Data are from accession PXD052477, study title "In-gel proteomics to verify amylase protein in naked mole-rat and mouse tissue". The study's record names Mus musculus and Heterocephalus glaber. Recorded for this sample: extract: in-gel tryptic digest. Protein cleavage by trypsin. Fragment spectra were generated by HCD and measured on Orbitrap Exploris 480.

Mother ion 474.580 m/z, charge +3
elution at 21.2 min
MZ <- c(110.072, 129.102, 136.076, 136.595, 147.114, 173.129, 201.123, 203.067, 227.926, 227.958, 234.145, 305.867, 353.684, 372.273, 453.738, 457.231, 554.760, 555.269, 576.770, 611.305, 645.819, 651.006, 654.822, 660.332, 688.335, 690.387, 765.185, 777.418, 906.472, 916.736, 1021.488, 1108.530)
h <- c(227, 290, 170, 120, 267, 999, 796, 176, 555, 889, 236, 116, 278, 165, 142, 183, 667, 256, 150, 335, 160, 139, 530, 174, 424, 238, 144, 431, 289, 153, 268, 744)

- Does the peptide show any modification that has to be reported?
  Yes, modified as follows: deamidation on N5.

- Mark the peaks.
  y1 +K (147.114), y2 +S (234.145), y6 (690.387), y7 +S (777.418), y8 +E (906.472), y8(2+) (453.738), y9 +N(+0.98) (1021.488), y10 +S (1108.530), y10(2+) (554.760), y11(2+) +L (611.305), y12(2+) +S (654.822), b2 +IS (201.123), y1-H2O (129.102), y12-H2O(2+) (645.819), a2 (173.129), int SN(+0.98) (203.067)

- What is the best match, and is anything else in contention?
  #1 ISLSN(+0.98)ESSNRVSK	0.99

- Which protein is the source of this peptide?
  Alpha-1,4 glucan phosphorylase (GW7_00231, G5BLN4, Heterocephalus glaber), residues 840 to 852; number of other genes with the same peptide: 1.

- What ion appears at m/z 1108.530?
  Assignment for m/z 1108.530: y10, i.e. the last 10 residues (SNESSNRVSK), charge 1+.